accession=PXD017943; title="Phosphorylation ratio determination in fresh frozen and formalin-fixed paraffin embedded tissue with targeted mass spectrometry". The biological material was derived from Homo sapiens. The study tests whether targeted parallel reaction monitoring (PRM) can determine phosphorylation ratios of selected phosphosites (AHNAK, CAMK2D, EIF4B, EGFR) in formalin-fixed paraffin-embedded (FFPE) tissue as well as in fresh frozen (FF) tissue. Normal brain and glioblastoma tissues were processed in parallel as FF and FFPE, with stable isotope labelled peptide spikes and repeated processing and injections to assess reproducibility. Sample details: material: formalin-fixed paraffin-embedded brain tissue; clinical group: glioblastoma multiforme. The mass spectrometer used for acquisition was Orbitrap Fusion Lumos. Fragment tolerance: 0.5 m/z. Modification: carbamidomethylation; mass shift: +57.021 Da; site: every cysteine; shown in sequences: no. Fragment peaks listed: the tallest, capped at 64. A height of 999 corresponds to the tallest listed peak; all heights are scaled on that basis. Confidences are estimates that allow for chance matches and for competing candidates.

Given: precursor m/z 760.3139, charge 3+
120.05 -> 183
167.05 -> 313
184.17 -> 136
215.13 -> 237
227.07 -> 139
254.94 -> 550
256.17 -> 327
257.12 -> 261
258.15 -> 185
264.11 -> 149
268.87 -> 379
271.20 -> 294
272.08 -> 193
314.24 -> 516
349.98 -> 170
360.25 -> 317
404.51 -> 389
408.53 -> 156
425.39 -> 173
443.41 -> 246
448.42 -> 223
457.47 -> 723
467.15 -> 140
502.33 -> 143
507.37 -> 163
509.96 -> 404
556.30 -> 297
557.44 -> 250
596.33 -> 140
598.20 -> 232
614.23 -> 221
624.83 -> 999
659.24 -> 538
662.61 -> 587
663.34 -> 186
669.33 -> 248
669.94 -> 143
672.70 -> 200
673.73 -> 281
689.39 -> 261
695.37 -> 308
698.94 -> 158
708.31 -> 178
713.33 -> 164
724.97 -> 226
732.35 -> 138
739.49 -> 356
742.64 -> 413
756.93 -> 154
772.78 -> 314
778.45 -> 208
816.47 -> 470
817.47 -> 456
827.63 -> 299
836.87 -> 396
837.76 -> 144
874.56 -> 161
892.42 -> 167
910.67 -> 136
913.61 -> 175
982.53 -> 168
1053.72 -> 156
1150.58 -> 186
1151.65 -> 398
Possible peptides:
#1 S(ph)PFEIIS(ph)PPAS(ph)PPEMVGQR | 99%
PTMs: phosphorylation on S1, phosphorylation on S7 and phosphorylation on S11
Elemental formula: C91H146N23O37P3S
Monoisotopic mass: 2277.9184 Da
Share of listed intensity explained: 29%
Observed mass: 2277.920 Da
Order taken from the database: S1-I6, A10-S11, P13-V16, G17-R19
Peak identities:
120.05: imm. F
167.05: b2-98
314.24: b3-98
360.25: y3
457.47: y8^2
624.83: y11^2
669.33: b6-98
673.73: y12^2
756.93: y13^2
816.47: y7
913.61: y8
982.53: y9-98
1150.58: y11-98
1151.65: y10